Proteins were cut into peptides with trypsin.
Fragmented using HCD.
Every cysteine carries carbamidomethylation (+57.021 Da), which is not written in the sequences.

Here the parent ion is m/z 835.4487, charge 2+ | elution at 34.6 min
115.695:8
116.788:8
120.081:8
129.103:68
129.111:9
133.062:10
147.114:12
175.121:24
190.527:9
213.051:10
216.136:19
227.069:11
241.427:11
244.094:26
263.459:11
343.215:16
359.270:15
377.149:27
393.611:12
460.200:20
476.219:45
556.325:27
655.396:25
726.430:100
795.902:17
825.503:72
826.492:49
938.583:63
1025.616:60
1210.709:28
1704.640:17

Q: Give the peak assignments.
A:
| m/z | ion |
|---|---|
| 175.121 | y1+ +R |
| 343.215 | y3+ +PA |
| 556.325 | y5+ +VN |
| 655.396 | y6+ +V |
| 726.430 | y7+ +A |
| 825.503 | y8+ +V |
| 938.583 | y9+ +I |
| 1025.616 | y10+ +S |
| 1210.709 | y12+ +GQ |
| 216.136 | b2+ +SK |
| 460.200 | b4+ +ED |

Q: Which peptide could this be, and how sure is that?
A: SKEDGQSIVAVVNPAR (prob. 99%)

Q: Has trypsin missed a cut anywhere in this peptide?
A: The missed-cleavage count is 1, with no cut after K2.

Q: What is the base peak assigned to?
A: The peak at m/z 726.430 is the ion y7+, which here means the last 7 residues (AVVNPAR), charge 1+.